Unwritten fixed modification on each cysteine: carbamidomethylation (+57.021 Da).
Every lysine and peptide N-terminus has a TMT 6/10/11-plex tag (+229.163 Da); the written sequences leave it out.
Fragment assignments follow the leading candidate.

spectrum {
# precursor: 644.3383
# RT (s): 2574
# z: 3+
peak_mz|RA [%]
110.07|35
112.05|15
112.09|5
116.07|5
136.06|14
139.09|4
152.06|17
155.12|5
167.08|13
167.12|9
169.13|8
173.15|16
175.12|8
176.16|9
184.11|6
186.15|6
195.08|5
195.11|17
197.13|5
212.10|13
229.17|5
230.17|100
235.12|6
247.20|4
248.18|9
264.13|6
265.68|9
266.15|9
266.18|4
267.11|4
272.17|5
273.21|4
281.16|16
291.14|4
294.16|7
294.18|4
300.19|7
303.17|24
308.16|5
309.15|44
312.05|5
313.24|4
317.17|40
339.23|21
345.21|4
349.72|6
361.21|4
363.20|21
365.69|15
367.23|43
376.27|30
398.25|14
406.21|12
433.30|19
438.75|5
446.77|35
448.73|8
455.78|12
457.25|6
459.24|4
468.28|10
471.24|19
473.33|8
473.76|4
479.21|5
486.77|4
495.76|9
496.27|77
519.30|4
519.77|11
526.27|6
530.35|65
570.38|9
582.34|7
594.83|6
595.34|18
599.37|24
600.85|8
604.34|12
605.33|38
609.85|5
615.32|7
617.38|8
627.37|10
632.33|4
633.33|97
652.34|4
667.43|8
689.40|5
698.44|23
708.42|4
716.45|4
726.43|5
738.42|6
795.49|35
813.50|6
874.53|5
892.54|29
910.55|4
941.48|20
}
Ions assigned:
230.17 → cleaved tag
633.33 → b(3)
496.27 → b(2)
530.35 → y(3)
309.15 → internal PPN
367.23 → b(1)
317.17 → b(3) 2+
605.33 → a(3)
795.49 → y(6)-H3PO4
446.77 → y(7)-H3PO4 2+
110.07 → immonium H
376.27 → y(1)
892.54 → y(7)-H3PO4
599.37 → y(4)-H3PO4
698.44 → y(5)-H3PO4
339.23 → a(1)
941.48 → b(6)
471.24 → b(6) 2+
433.30 → y(2)
195.11 → internal PP
365.69 → b(4) 2+
398.25 → y(6)-H3PO4 2+
212.10 → internal PN
406.21 → internal PPNP
519.77 → b(7) 2+
468.28 → a(2)
265.68 → y(3) 2+
167.12 → internal PP-CO
495.76 → y(7) 2+
600.85 → y(10)-H3PO4 2+
169.13 → internal PV-CO
300.19 → y(4)-H3PO4 2+
615.32 → b(3)-H2O
184.11 → internal PN-CO
349.72 → y(5)-H3PO4 2+
235.12 → internal HP
308.16 → b(3)-H2O 2+
197.13 → internal PV
267.11 → internal EH
652.34 → b(10)-H3PO4 2+
294.18 → internal PPV
Rank 1: HEHPPNPPVS(ph)PGK
Probability: 0.99
Modified residues: phosphorylation on S10 | Calculated mass: 1929.9868 Da | Mass error: +3.2 ppm | Backbone bonds with an ion: 9 of 12 | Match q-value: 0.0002 | Protein match: Activating transcription factor 7-interacting protein 1 (ATF7IP, Q6VMQ6) | Precursor neutral mass: 1929.993 Da | Order taken from the database: P5-N6, P8-S10

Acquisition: The material is from Homo sapiens. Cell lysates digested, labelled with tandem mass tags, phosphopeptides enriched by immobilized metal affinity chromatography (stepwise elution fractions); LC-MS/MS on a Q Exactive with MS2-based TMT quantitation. The protease used was trypsin. For these measurements the instrument was Q Exactive.